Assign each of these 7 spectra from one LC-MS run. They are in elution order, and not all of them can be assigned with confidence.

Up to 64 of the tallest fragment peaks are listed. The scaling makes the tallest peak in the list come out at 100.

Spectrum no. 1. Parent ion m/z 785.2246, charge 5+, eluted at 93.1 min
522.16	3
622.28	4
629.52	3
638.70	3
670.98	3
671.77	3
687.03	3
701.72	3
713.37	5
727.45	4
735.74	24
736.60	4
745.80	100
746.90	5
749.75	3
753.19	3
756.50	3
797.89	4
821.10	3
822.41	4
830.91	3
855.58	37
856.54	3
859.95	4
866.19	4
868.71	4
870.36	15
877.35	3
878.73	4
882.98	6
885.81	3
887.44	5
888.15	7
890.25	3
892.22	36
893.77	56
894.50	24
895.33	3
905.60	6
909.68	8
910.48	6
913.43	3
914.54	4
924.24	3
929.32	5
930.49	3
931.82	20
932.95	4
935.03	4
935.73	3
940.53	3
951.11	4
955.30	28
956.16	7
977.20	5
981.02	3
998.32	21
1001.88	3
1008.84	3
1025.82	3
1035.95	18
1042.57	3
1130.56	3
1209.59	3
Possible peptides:
- DGNASGTTLLEALDCILPPTRPTDKPLRLPLQDVYK picked at isotope +1 - 0.55
Ion assignments: y19+++ at 745.80 | y23+++ at 893.77 | y22+++ at 855.58 | y15++ at 892.22 | y25+++ at 955.30 | y12++ at 735.74 | y26+++ at 998.32 | y27+++ at 1035.95 | b12+ at 1130.56

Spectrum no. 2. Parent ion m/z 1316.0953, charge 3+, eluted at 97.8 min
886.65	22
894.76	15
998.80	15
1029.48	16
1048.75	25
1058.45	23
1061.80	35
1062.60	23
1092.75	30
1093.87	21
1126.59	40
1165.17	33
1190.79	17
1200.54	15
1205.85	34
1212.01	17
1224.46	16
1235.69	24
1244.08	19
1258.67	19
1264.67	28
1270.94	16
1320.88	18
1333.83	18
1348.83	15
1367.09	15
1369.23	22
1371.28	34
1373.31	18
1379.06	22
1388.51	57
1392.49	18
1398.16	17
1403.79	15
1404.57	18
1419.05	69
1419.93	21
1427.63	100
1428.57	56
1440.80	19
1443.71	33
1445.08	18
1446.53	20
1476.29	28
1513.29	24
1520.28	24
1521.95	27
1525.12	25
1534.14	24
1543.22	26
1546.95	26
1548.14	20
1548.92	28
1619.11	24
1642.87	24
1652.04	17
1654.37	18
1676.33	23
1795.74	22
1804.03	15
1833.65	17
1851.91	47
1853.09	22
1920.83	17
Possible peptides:
- HLQLAIRNDEELN[Deamidated]KLLGGVTIAQGGVLPNIQAVLLPK - 0.35
- HLQLAIRN[Deamidated]DEELNKLLGGVTIAQGGVLPNIQAVLLPK - 0.25
- HLQ[Deamidated]LAIRNDEELNKLLGGVTIAQGGVLPNIQAVLLPK - 0.10
- HLQLAIR[Deamidated]NDEELNKLLGGVTIAQGGVLPNIQAVLLPK - 0.05
Positional isomers that this scan does not fully resolve.
Ion assignments (best match): b27++ at 1427.63 | y14+ at 1419.05 | b35++ at 1851.91 | b9+ at 1061.80 | b26++ at 1371.28 | y11+ at 1205.85 | y28++ at 1443.71 | b21++ at 1165.17 | y10+ at 1092.75 | b28++ at 1476.29 | b23++ or y36-H2O+++ at 1264.67 | y15+ at 1546.95 | b19++ at 1058.45 | b34++ at 1795.74 | y27++ at 1379.06 | y10+ isotope at 1093.87 | y14+ isotope at 1419.93 | y15+ isotope at 1548.14 | b31++ at 1654.37 | b10+ at 1190.79 | y24++ or b22++ at 1200.54

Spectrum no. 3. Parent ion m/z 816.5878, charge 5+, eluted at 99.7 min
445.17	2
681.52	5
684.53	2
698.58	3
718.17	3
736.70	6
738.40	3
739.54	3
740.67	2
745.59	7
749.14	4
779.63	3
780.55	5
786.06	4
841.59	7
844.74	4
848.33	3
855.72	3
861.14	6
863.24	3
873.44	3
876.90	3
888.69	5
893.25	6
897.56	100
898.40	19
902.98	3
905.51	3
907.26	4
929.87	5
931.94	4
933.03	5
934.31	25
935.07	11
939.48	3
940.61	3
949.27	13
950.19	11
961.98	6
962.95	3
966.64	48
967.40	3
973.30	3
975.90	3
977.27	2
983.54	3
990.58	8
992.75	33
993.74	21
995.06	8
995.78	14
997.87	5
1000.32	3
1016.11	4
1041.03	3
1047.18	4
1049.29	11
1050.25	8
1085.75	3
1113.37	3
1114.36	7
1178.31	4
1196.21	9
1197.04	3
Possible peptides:
- VDEFPLCGHMVSDEYEQLSSEALEAARICANKYMVK picked at isotope +3 - 0.85
Ion assignments: y18++ at 992.75 | y17++ at 949.27 | y19++ at 1049.29 | y32+++ at 1196.21

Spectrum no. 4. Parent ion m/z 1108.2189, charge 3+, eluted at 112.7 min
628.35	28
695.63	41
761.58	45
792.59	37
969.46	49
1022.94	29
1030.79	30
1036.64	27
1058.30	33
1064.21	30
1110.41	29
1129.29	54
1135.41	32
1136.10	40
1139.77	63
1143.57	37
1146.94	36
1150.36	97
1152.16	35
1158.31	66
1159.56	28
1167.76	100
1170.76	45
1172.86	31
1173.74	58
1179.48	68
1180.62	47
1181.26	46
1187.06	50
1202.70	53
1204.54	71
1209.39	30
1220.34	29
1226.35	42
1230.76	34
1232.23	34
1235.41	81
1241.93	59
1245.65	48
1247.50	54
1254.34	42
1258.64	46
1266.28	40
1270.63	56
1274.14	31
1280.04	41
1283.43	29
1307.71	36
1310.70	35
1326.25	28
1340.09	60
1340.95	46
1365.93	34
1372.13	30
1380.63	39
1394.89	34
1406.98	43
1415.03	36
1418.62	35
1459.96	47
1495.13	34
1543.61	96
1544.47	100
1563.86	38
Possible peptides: unknown

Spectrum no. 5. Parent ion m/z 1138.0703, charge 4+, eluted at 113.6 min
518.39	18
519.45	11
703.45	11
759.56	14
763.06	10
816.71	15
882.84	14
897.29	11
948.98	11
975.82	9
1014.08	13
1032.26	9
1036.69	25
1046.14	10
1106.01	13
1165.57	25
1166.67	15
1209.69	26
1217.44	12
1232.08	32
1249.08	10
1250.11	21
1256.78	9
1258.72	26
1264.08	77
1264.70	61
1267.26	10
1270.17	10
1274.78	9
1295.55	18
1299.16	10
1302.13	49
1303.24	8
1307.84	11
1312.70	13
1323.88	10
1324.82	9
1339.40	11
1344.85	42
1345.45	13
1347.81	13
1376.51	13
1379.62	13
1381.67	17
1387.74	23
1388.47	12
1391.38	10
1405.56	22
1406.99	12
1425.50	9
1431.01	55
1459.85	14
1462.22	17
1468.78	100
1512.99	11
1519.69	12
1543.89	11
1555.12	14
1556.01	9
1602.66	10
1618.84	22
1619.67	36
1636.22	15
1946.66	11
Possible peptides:
- LTIVDAVGFGDQINKDESYRPIVDYIDAQFENYLQEELK picked at isotope +1 - 0.70
- LTIVDAVGFGDQIN[Deamidated]KDESYRPIVDYIDAQFENYLQEELK - 0.10
- LTIVDAVGFGDQ[Deamidated]INKDESYRPIVDYIDAQFENYLQEELK - 0.05
Ion assignments (best match): b33+++ at 1264.08 | b34+++ at 1302.13 | y8+ at 1036.69 | y9+ at 1165.57 | b36+++ at 1387.74 | b29++ at 1618.84 | b25++ at 1405.56 | y4+ at 518.39 | y9+ isotope at 1166.67 | y6+ at 759.56 | b28++ at 1555.12 | y10+ at 1312.70 | b27++ at 1519.69 | y21++ or b24++ at 1323.88

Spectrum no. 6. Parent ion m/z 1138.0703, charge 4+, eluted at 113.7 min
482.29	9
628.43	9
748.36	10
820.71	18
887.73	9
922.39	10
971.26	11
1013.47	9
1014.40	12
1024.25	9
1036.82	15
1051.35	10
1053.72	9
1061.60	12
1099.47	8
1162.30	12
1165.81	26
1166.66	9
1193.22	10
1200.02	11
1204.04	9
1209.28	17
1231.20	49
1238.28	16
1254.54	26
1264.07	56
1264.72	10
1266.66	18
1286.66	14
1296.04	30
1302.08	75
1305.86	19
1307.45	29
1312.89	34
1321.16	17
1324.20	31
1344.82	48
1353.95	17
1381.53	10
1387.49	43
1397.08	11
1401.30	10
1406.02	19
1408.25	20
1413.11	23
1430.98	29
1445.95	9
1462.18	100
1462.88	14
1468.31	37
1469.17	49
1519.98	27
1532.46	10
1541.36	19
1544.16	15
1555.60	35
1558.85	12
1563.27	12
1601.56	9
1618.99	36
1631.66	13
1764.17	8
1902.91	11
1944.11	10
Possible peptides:
- LTIVDAVGFGDQIN[Deamidated]KDESYRPIVDYIDAQFENYLQEELK - 0.35
- LTIVDAVGFGDQINKDESYRPIVDYIDAQFENYLQEELK picked at isotope +1 - 0.20
- LTIVDAVGFGDQ[Deamidated]INKDESYRPIVDYIDAQFENYLQEELK - 0.20
Ion assignments (best match): b26++ at 1462.18 | b34+++ at 1302.08 | b35+++ at 1344.82 | b38+++ at 1468.31 | b29++ at 1618.99 | b28++ at 1555.60 | y10+ at 1312.89 | b37+++ at 1430.98 | b27++ at 1519.98 | y9+ at 1165.81 | y36+++ at 1408.25 | b25++ at 1406.02 | b23++ at 1266.66 | y15+ at 1902.91 | y7+ at 922.39 | y29+++ at 1193.22 | y9+ isotope at 1166.66 | y5-H2O+ at 628.43 | y37+++ at 1445.95

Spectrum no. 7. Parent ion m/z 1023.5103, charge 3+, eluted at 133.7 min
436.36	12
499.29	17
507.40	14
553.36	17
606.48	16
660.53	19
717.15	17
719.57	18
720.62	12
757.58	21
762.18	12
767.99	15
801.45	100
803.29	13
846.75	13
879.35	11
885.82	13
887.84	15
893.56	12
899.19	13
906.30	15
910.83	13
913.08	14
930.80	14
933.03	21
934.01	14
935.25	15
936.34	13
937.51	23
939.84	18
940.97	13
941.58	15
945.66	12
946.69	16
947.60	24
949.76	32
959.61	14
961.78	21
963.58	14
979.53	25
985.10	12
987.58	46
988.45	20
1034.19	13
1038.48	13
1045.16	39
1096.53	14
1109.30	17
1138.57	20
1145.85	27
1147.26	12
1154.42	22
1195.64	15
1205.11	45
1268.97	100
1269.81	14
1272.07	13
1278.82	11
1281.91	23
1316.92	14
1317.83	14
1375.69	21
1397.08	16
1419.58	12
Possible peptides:
- KITAFVPN[+0.9840]DGCLNFIEENDEVLVAGFGR - 0.45
- KITAFVPNDGCLNFIEEN[+0.9840]DEVLVAGFGR - 0.20
- KITAFVPNDGCLN[+0.9840]FIEENDEVLVAGFGR - 0.15
Positional isomers that this scan does not fully resolve.
Ion assignments (best match): b9+ at 987.58 | y22++ at 1205.11 | y9+ at 947.60 | b23++ at 1281.91 | b7+ at 757.58 | y17++ at 961.78 | b9+ isotope at 988.45 | b6+ at 660.53 | y7+ at 719.57 | y6+ at 606.48 | a9+ at 959.61 | y5+ at 507.40 | y4+ at 436.36 | b26++ at 1419.58

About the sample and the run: Organism: Homo sapiens. Sample details: material: cancer cells. The peptides result from digestion with trypsin. Note that the data were acquired on LTQ Orbitrap Velos with CID fragmentation. The fragment scans are low resolution (about ±0.5 m/z).